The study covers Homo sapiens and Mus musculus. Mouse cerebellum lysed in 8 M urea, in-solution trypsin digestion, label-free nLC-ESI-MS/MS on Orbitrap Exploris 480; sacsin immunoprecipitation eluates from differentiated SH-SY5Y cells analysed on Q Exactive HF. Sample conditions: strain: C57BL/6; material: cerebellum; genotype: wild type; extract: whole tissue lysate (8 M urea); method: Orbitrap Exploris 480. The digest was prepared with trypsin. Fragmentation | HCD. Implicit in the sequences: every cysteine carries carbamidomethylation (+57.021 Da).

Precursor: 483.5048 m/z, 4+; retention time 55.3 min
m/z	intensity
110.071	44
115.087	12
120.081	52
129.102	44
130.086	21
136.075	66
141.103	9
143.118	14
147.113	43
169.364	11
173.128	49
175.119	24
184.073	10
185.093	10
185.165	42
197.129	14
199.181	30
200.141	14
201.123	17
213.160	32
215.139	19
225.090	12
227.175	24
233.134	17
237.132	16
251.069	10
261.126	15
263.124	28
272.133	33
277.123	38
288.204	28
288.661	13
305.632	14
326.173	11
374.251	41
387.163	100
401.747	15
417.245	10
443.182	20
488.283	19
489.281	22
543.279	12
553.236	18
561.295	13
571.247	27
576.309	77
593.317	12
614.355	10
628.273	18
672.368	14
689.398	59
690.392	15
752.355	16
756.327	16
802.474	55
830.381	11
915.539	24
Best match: RDDPSGQM(ox)LLLLSDARK
ID confidence: 0.99
Precursor error: -2.1 ppm
Backbone bonds with an ion: 11 of 16
Source protein: Plectin (Plec, Q9QXS1)
Residues: 4010-4026
Neutral mass: 1929.990 Da
Fragment matches: y1-H2O+ 129.102, y1-NH3+ 130.086, y1+ 147.113, internal-LS-CO 173.128, internal-PS 185.093, internal-LL-CO 199.181, internal-LS 201.123, internal-LL 227.175, internal-M(ox)L-CO 233.134, internal-M(ox)L 261.126, b2+ 272.133, b5-H2O++ 277.123, y5++ 288.661, b6-H2O++ 305.632, y3+ 374.251, b3+ 387.163, y7++ 401.747, b8-H2O++ 443.182, y4+ 489.281, b5-H2O+ 553.236, b5+ 571.247, y5+ 576.309, b6+ 628.273, y6-NH3+ 672.368, y6+ 689.398, b7+ 756.327, y7+ 802.474